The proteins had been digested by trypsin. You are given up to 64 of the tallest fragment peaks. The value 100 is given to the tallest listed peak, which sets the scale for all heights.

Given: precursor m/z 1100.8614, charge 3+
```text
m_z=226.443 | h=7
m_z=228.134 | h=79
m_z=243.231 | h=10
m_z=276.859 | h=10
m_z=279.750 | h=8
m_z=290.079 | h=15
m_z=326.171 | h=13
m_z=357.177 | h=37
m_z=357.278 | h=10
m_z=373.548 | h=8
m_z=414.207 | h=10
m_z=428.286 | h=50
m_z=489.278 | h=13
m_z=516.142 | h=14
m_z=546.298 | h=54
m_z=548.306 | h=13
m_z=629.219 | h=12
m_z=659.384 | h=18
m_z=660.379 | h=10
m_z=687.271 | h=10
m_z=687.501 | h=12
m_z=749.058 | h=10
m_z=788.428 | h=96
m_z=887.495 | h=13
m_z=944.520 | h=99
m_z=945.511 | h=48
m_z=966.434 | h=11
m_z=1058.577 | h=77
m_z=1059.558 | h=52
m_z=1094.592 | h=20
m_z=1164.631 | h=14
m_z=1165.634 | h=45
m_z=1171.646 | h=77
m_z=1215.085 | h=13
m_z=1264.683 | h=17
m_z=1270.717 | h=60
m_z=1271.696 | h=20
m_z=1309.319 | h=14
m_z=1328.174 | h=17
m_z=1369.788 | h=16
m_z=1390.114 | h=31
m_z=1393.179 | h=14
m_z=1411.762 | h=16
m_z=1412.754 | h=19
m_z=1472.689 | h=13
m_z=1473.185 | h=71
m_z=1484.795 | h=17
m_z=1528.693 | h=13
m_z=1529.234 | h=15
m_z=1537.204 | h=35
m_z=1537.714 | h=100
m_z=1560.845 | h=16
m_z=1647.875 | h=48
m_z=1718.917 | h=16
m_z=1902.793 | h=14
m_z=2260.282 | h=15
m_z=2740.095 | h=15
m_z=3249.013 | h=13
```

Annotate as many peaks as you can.
mz,ion
489.278,y5
546.298,y6 +G
659.384,y7 +L
788.428,y8 +E
887.495,y9 +V
944.520,y10 +G
1058.577,y11 +N
1171.646,y12 +L
1270.717,y13 +V
1369.788,y14 +V
1484.795,y15 +D
1647.875,y16 +Y
1718.917,y17 +A
1328.174,y25(2+)
1472.689,y27(2+) +C[Carbamidomethyl]E
1537.204,y28(2+) +E
228.134,b2 +NI
357.177,b3 +E
1528.693,y28-NH3(2+)
629.219,b5-NH3
290.079,EC[Carbamidomethyl] internal
1537.714,y28(2+) M+1

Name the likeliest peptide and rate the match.
NIEC[Carbamidomethyl]EDIEEIEAHAYDVVLNGVELGGGSIR
Probability: 99%
Could also be: none in contention

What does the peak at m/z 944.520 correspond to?
m/z 944.520 is assigned as y10, that is, the last 10 residues (GVELGGGSIR), charge 1+.